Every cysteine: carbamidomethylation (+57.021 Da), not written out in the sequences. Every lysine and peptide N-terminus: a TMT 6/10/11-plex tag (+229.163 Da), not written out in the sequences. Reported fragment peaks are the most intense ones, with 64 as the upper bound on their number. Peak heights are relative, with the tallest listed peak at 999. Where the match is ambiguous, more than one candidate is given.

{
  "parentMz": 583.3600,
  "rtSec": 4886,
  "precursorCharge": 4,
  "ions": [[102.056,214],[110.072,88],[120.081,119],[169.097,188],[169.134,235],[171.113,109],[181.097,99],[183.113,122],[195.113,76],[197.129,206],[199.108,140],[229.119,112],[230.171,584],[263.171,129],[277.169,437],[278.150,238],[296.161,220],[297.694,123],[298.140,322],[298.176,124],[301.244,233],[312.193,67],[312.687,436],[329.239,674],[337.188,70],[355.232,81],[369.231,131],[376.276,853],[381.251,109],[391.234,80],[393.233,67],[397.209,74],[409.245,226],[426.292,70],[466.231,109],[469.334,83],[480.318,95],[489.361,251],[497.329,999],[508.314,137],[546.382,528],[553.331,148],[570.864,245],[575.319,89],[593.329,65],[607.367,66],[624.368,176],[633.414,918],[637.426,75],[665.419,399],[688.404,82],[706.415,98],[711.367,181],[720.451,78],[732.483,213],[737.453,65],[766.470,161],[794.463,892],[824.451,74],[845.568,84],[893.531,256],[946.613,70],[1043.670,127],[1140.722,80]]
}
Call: VPAPAEVPVTPPTLVSGLK
Confidence in the match: confident
Modifications: only the fixed ones | Chemical formula: C103[13C]8H186N22[15N]2O29 | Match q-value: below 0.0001 | Observed mass: 2329.411 Da | Order not shown by the fragments: P4-A5, P8-T10
Annotated peaks: 376.276 -> y1; 489.361 -> y2; 546.382 -> y3; 633.414 -> y4; 732.483 -> y5; 845.568 -> y6; 946.613 -> y7; 1043.670 -> y8; 1140.722 -> y9; 570.864 -> y9²⁺; 329.239 -> b1; 426.292 -> b2; 497.329 -> b3; 665.419 -> b5; 794.463 -> b6; 893.531 -> b7; 301.244 -> a1; 469.334 -> a3; 637.426 -> a5; 766.470 -> a6; 169.097 -> int PA; 169.134 -> int VP-CO; 171.113 -> int GL; 181.097 -> int TP-H2O; 195.113 -> int PP; 197.129 -> int VP; 199.108 -> int TP; 229.119 -> int EV; 278.150 -> int TPP-H2O; 296.161 -> int TPP; 298.140 -> int PAE; 298.176 -> int PVT; 312.193 -> int PTL; 337.188 -> int PAPA; 397.209 -> int PAEV; 409.245 -> int PPTL; 466.231 -> int PAPAE; 508.314 -> int PPTLV; 593.329 -> int PAEVPV; 102.056 -> imm E; 230.171 -> cleaved tag

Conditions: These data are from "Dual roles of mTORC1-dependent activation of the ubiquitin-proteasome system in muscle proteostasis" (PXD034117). Species: Mus musculus. Experimental condition: material: skeletal muscle. Digestion was done with trypsin. The instrument used was Q Exactive HF.